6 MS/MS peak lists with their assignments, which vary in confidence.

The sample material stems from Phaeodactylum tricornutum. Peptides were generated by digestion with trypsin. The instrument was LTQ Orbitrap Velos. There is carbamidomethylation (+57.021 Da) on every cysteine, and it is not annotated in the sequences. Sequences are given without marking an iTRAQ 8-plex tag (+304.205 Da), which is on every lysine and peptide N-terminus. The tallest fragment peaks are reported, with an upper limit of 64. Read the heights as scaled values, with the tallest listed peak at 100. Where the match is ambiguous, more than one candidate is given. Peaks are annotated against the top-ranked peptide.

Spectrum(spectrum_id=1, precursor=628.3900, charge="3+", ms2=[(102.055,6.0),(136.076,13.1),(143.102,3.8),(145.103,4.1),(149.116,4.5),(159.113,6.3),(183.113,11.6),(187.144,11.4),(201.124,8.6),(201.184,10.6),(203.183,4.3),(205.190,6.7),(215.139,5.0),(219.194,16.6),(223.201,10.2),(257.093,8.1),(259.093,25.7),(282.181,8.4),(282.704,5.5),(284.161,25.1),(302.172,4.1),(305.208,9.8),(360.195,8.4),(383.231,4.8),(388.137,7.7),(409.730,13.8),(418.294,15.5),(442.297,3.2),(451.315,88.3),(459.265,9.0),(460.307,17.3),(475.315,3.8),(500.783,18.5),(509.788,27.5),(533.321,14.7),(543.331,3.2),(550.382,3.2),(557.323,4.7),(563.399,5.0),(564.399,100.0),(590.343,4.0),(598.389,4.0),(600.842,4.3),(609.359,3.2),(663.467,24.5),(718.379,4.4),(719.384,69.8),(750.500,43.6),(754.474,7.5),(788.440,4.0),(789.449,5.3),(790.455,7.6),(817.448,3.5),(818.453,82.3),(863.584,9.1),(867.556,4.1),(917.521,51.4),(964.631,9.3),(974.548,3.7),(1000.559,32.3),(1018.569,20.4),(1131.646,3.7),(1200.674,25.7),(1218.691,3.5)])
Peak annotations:
imm(E): 102.06
int(VT-H2O): 183.11
int(TL-CO): 187.14
int(VT): 201.12
int(TL): 215.14
y2++: 282.70
int(TLS-H2O): 284.16
int(TLS): 302.17
b1: 418.29
y1: 451.32
b2: 533.32
y2: 564.40
b3: 590.34
y3: 663.47
b4: 719.38
y4: 750.50
a5: 790.46
b5: 818.45
y5: 863.58
b6: 917.52
y6: 964.63
b7-H2O: 1000.56
b7: 1018.57
b8: 1131.65
b9-H2O: 1200.67
b9: 1218.69
Possible identities:
* LDGEVVTLSVIK picked at isotope +2 (confident)
Elemental formula: C71[13C]14H149N19[15N]2O25
Bonds covered: 11 of 11
Species: Phaeodactylum tricornutum
Neutral mass: 1882.148 Da (M+2 peak)

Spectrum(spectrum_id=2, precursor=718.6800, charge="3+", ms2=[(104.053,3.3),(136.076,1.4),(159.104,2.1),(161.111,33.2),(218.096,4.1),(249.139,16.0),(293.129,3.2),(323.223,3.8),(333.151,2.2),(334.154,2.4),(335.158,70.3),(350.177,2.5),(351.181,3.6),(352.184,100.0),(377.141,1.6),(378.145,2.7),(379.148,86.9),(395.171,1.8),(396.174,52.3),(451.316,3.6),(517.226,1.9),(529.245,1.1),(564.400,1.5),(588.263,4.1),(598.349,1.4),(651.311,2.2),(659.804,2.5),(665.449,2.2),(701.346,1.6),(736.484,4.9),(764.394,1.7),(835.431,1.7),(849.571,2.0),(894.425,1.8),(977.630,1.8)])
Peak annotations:
imm(M): 104.05
imm(Y): 136.08
y5: 651.31
y6: 764.39
y7: 835.43
b6: 894.43
Possible identities:
* AM(+15.99)DAGQYNFAIAFQ(+0.98)ER picked at isotope +1 (possible)
Neutral mass: 2153.018 Da (M+1 peak)

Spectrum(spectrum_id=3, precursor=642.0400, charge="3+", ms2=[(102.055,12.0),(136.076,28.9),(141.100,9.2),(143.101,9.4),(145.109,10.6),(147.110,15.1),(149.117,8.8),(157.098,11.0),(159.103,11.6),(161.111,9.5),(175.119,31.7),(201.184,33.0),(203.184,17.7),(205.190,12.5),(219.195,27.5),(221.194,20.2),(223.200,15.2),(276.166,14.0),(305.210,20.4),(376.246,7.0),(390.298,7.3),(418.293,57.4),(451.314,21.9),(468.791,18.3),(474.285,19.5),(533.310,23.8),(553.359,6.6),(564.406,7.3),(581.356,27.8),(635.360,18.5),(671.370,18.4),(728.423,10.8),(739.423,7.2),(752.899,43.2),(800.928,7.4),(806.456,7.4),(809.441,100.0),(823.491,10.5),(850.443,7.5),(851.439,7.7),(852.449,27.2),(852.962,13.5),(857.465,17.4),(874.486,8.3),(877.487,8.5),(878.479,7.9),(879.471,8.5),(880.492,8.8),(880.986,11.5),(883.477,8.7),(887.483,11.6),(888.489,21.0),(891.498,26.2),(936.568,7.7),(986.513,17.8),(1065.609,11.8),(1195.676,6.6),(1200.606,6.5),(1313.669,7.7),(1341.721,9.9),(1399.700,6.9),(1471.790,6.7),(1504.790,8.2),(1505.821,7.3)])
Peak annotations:
imm(E): 102.06
imm(Y): 136.08
y1: 175.12
intact tag: 305.21
a1: 390.30
b1: 418.29
y5++: 468.79
y6++: 533.31
a2: 553.36
b2: 581.36
p-H2O+++: 635.36
y8++: 671.37
b3: 728.42
y9++: 752.90
y4-NH3: 806.46
y4: 823.49
b4: 857.47
b9++: 874.49
y5: 936.57
b5: 986.51
y6: 1065.61
y8: 1341.72
y9: 1504.79
Possible identities:
* LYFEELSKER picked at isotope +2 (confident)
Elemental formula: C74[13C]14H140N20[15N]2O25
Bonds covered: 7 of 9
Species: Phaeodactylum tricornutum
Neutral mass: 1923.098 Da (M+2 peak)

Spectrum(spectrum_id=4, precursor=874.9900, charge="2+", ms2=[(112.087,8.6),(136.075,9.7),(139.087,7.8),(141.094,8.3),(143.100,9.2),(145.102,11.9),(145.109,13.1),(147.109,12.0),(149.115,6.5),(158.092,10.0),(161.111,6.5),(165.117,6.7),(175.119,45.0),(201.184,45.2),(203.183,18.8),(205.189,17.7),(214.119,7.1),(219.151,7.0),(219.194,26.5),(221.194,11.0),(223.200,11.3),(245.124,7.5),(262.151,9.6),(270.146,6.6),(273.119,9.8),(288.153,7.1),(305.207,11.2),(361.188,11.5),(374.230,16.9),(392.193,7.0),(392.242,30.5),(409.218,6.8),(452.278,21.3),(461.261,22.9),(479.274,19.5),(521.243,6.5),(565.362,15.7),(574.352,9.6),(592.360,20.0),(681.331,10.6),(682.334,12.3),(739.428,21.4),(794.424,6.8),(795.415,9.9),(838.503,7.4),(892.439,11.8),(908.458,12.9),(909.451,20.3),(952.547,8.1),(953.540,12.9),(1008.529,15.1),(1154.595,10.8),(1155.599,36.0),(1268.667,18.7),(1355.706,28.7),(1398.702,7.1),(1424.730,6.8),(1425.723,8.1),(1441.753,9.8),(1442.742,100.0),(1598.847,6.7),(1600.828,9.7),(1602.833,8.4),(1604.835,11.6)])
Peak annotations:
imm(R-NH3): 112.09
y1-NH3: 158.09
y1: 175.12
y2-NH3: 245.12
y2: 262.15
int(GNT): 273.12
int(FVN): 361.19
y3-NH3: 392.19
b1: 392.24
y3: 409.22
b2-H2O: 461.26
b2: 479.27
b3-H2O: 574.35
b3: 592.36
y6: 681.33
y6 iso1: 682.33
b4: 739.43
b5: 838.50
y8: 908.46
b6: 952.55
y10: 1154.60
y10 iso1: 1155.60
Possible identities:
* SSIFVNIGNTFSR picked at isotope +3 (probable)
Elemental formula: C71[13C]7H124N21[15N]O23
Bonds covered: 10 of 12
Species: Phaeodactylum tricornutum
Neutral mass: 1747.965 Da (M+3 peak)

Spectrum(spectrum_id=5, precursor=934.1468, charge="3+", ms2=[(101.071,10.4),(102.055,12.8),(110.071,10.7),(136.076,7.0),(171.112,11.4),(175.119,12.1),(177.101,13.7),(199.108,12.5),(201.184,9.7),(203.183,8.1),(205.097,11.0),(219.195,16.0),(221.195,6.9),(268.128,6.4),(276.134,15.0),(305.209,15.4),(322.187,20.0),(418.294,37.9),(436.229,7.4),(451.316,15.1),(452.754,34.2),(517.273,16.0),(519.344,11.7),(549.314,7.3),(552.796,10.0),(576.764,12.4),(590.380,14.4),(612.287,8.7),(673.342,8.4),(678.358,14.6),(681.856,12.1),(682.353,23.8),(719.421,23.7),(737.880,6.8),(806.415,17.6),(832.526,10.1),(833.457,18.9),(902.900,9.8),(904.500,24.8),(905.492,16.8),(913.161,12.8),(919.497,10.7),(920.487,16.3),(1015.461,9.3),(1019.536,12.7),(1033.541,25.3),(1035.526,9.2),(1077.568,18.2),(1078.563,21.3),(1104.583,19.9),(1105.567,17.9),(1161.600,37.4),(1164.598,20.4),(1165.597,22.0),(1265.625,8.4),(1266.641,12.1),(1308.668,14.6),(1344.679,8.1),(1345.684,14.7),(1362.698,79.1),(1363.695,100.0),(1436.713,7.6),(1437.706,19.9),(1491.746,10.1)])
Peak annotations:
imm(Q): 101.07
imm(E): 102.06
int(PT-CO): 171.11
y1: 175.12
int(GF-CO): 177.10
int(PT): 199.11
int(GF): 205.10
int(FQ): 276.13
y2: 322.19
b1: 418.29
y3: 436.23
b2: 519.34
y4: 549.31
b3: 590.38
y12-NH3++: 673.34
y5: 678.36
y12++: 681.86
y12++ iso1: 682.35
b4: 719.42
y6: 806.42
b5: 833.46
b6: 904.50
y7: 919.50
b7: 1033.54
y9: 1077.57
y9 iso1: 1078.56
b8: 1104.58
b9: 1161.60
y10: 1164.60
y10 iso1: 1165.60
b10: 1308.67
y12-H2O: 1344.68
y12-NH3: 1345.68
y12: 1362.70
y12 iso1: 1363.70
b11: 1436.71
b11 iso1: 1437.71
Possible identities:
* ITAENAEAGFQPTSGTLQELNFR picked at isotope +2 (likely)
* ITAENAEAGFQ(+0.98)PTSGTLQELNFR picked at isotope +1 (unlikely)
The extra dalton could be deamidation or an isotope peak.
Species: Phaeodactylum tricornutum
Neutral mass: 2799.419 Da (M+2 peak)

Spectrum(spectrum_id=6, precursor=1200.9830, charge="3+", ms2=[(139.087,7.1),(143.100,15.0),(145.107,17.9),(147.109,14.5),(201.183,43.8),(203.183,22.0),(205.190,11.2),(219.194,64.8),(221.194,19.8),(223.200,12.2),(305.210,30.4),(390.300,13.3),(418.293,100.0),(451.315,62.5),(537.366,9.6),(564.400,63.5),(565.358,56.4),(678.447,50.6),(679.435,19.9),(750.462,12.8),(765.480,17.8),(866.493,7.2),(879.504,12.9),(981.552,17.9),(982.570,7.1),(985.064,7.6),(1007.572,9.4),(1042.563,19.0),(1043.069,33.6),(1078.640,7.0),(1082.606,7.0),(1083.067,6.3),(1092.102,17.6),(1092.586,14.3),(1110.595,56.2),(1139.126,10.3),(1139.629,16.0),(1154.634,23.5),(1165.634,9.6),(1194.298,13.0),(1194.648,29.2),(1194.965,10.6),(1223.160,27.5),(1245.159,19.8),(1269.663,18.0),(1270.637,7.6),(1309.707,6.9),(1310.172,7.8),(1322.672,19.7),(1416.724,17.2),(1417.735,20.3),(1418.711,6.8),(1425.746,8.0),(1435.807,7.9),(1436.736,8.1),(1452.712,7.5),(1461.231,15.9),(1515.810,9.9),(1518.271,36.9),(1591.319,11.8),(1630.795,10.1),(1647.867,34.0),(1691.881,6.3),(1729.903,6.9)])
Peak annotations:
intact tag: 305.21
a1: 390.30
b1: 418.29
y1: 451.32
a2: 537.37
y2: 564.40
b2: 565.36
b3: 678.45
y3: 679.44
y4: 750.46
b4: 765.48
y5: 879.50
b6: 981.55
b12++: 985.06
y6: 1007.57
b13++: 1042.56
b13++ iso1: 1043.07
y13++: 1082.61
b14++: 1092.10
b7-H2O: 1092.59
b7: 1110.60
y14++: 1139.13
y14++ iso1: 1139.63
y7: 1154.63
b15++: 1165.63
p-H2O+++: 1194.30
p-NH3+++: 1194.65
b16++: 1223.16
y16++: 1245.16
y8: 1269.66
y17++: 1309.71
b9: 1322.67
y9: 1416.72
y19++: 1417.74
y20-NH3++: 1452.71
y20++: 1461.23
y10: 1515.81
b21++: 1518.27
y22++: 1591.32
y11: 1630.80
Possible identities:
* LFISSEEPDLTKDVFDFQEADIK picked at isotope +2 (confident)
Elemental formula: C143[13C]21H256N35[15N]3O51
Bonds covered: 19 of 22
Species: Phaeodactylum tricornutum
Neutral mass: 3599.927 Da (M+2 peak)